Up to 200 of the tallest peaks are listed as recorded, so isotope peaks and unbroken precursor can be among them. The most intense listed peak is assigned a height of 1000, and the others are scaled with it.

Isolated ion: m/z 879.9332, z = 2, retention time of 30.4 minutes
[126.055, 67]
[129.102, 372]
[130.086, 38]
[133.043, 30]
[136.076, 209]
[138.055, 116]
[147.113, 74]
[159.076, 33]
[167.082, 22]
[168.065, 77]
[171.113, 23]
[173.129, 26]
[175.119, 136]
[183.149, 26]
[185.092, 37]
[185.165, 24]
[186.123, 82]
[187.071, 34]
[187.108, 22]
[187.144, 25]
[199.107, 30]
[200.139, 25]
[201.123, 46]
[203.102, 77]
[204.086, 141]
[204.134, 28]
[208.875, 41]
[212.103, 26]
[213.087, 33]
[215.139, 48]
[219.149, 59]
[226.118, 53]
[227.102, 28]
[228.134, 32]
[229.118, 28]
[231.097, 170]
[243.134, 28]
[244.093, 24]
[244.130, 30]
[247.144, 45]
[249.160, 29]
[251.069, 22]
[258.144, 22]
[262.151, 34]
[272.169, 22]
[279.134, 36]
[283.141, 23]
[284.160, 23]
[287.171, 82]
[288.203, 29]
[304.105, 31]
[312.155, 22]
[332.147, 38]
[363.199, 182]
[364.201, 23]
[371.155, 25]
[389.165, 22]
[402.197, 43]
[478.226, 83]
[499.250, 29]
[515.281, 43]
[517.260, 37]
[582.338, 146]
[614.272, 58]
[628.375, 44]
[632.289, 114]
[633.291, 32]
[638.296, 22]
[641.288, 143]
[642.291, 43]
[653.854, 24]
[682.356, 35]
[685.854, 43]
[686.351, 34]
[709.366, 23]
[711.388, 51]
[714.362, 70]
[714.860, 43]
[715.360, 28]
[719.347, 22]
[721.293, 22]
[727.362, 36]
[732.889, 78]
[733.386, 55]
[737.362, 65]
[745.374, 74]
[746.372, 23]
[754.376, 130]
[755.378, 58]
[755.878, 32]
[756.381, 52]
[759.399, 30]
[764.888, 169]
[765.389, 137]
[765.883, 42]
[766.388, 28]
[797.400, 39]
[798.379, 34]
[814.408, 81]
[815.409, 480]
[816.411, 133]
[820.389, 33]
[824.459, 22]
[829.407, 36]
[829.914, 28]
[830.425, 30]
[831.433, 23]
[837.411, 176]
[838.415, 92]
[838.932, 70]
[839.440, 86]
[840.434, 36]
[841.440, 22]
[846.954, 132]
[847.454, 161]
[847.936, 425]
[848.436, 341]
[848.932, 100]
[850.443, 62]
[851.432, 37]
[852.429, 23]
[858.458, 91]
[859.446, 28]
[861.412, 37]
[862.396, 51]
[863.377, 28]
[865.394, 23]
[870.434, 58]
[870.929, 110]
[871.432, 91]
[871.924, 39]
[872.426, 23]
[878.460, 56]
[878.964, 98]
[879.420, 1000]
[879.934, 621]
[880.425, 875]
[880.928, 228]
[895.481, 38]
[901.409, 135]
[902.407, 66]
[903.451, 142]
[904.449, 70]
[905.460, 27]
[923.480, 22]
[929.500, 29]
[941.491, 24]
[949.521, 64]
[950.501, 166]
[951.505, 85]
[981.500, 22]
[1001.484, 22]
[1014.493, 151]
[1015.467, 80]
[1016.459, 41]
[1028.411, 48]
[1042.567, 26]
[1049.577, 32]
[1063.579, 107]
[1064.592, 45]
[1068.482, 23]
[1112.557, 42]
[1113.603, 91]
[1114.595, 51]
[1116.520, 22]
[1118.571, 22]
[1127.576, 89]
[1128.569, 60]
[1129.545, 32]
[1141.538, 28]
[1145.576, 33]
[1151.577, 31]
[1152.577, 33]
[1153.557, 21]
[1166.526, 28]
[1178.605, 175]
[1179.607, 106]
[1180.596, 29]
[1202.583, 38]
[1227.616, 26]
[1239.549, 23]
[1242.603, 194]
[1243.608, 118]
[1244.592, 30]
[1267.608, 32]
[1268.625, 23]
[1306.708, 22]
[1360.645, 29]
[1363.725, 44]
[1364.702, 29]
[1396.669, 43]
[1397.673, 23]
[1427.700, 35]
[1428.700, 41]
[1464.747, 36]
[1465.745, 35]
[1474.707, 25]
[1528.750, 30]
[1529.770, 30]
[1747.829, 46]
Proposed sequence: TETGKDLLM[Oxidation]IYDTSR
Certainty: almost certain
Close rivals: none in contention
PTMs: oxidation on M9
Calculated monoisotopic mass: 1757.8506 Da
Explained intensity: 43%
Bond coverage: 14 of 14
Neutral mass: 1757.852 Da
Residues whose order the peaks leave open: none
Peak assignments: 175.119: y1 | 262.151: y2 | 363.199: y3 | 478.226: y4 | 641.288: y5 | 754.376: y6 | 901.409: y7 | 1014.493: y8 | 1127.576: y9 | 1242.603: y10 | 685.854: y11 2+ | 714.362: y12 2+ | 764.888: y13 2+ | 829.407: y14 2+ | 231.097: b2 | 332.147: b3 | 389.165: b4 | 517.260: b5 | 632.289: b6 | 745.374: b7 | 858.458: b8 | 1118.571: b10 | 1396.669: b12 | 837.411: y7-CH4SO | 950.501: y8-CH4SO | 1063.579: y9-CH4SO | 1178.605: y10-CH4SO | 1306.708: y11-CH4SO | 653.854: y11-CH4SO 2+ | 1363.725: y12-CH4SO | 732.889: y13-CH4SO 2+ | 213.087: b2-H2O | 371.155: b4-H2O | 499.250: b5-H2O | 614.272: b6-H2O | 727.362: b7-H2O | 941.491: b9-CH4SO | 203.102: a2 | 847.936: p-CH4SO 2+ | 870.929: p-H2O 2+ | 879.934: p 2+ | 287.171: internal TGK | 402.197: internal TGKD | 136.076: immonium Y | 364.201: y3 13C | 633.291: b6 13C | 642.291: y5 13C | 686.351: y11 2+ 13C | 714.860: y12 2+ 13C | 715.360: y12 2+ 13C2 | 733.386: y13-CH4SO 2+ 13C | 746.372: b7 13C | 755.378: y6 13C | 756.381: y6 13C2 | 765.389: y13 2+ 13C | 829.914: y14 2+ 13C | 838.415: y7-CH4SO 13C | 848.436: p-CH4SO 2+ 13C | 848.932: p-CH4SO 2+ 13C2 | 871.432: p-H2O 2+ 13C | 902.407: y7 13C | 951.505: y8-CH4SO 13C | 1128.569: y9 13C | 1179.607: y10-CH4SO 13C | 1243.608: y10 13C | 1397.673: b12 13C

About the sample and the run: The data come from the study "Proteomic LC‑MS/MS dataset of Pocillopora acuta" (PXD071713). Sampled organism(s): Pocillopora acuta. The proteins underwent trypsin digestion. Fragmentation by HCD; spectra measured on Q Exactive HF.